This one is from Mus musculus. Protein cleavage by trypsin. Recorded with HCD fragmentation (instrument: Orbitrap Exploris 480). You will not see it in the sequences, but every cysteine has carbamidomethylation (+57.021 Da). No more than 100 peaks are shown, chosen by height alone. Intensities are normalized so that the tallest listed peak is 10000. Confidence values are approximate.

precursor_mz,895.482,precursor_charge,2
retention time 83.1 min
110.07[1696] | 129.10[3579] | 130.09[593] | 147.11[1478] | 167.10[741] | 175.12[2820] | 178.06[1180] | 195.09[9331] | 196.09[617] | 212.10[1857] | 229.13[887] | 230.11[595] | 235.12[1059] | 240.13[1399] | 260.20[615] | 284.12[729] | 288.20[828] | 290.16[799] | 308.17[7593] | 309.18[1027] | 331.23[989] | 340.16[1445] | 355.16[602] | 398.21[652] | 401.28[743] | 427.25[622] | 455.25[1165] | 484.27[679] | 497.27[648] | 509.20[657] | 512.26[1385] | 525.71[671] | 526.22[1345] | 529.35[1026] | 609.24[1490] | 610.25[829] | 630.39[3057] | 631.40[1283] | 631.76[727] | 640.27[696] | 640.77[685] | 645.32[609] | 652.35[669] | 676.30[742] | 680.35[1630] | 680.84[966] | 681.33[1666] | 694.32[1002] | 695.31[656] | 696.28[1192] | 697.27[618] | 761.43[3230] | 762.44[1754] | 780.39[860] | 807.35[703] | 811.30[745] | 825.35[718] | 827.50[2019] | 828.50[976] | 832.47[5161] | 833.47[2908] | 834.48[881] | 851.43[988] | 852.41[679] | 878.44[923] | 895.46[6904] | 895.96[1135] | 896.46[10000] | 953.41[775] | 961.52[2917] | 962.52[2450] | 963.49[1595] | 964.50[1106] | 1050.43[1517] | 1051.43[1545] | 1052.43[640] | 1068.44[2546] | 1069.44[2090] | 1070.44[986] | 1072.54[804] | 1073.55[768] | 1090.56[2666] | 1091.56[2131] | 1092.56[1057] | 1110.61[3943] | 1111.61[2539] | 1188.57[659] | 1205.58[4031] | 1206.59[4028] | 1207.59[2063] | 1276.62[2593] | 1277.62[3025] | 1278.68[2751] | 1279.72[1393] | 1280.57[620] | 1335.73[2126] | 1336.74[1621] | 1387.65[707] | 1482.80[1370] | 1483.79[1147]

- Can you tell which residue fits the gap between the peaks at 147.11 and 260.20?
  Between the peaks lies a gap of 113.09, matching leucine or isoleucine (L/I), for which the residue mass is 113.08.

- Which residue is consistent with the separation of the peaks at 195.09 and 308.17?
  The gap comes to 113.08. The residue that fits is leucine or isoleucine (L/I), residue mass 113.08.

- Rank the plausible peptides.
  GHLFGPAPGEPTQAVAIK (confidence 0.99)

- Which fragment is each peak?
  y1: 147.11
y2: 260.20
y3: 331.23
y8: 827.50
y11: 1110.61
y14: 1335.73
y15: 1482.80
b2: 195.09
b3: 308.17
b5: 512.26
b7: 680.35
b13^2: 645.32
b14^2: 680.84
y1-H2O: 129.10
y1-NH3: 130.09
b3-H2O: 290.16
a2: 167.10
a5: 484.27
a7: 652.35
int PGE: 284.12
int APGE: 355.16
int PTQAV: 497.27
immonium H: 110.07
b2 isotope: 196.09
b3 isotope: 309.18
y8 isotope: 828.50
y11 isotope: 1111.61
y14 isotope: 1336.74
y15 isotope: 1483.79
Further peaks fit a co-eluting peptide: EKDSPHMQDPNQADEEAMTQIIR (3+), giving y1 175.12, y2 288.20, y4 529.35, y5 630.39, b6 694.32, y6 761.43, y7 832.47, b8 953.41, y8 961.52, b9 1068.44, y9 1090.56, y10 1205.58, y11 1276.62